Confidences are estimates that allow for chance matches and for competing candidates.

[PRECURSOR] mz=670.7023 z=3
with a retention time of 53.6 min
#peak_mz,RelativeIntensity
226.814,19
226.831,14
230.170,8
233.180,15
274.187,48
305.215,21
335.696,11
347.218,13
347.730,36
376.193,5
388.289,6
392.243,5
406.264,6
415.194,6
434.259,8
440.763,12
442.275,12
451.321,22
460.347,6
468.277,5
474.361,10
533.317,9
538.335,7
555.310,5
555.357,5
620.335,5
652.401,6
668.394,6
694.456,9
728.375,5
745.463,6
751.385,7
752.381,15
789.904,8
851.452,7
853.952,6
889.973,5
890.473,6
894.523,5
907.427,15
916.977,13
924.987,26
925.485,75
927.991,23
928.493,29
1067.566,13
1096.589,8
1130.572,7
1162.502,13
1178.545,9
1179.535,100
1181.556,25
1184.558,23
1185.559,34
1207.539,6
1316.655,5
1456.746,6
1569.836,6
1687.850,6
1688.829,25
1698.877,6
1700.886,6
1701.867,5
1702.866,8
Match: (tmtpro)-HLDLMTDADSRK(tmtpro) (0.99)
Backbone bonds with an ion: 8 of 11
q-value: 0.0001
Taxon: Bdellovibrio bacteriovorus
Measured neutral mass: 2009.085 Da
Order taken from the database: T6-D7, A8-D9, S10-R11
Fragment assignments:
347.730 → y3^2+
451.321 → y1
305.215 → whole tag
440.763 → y5^2+
442.275 → b1
335.696 → b3^2+
694.456 → y3
1096.589 → y7
1130.572 → b7
1316.655 → b9
728.375 → y10^2+
555.357 → b2
392.243 → b4^2+

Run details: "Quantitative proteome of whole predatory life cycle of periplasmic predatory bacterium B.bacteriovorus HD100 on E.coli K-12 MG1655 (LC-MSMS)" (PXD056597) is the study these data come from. Taxon: Bdellovibrio bacteriovorus HD100. Experimental condition: strain: HD100 and K-12 MG1655; material: cell pellet; genotype: wild type; medium: Ca/HEPES buffer. The protein sample was treated with trypsin for digestion. Spectra from Orbitrap Fusion Lumos.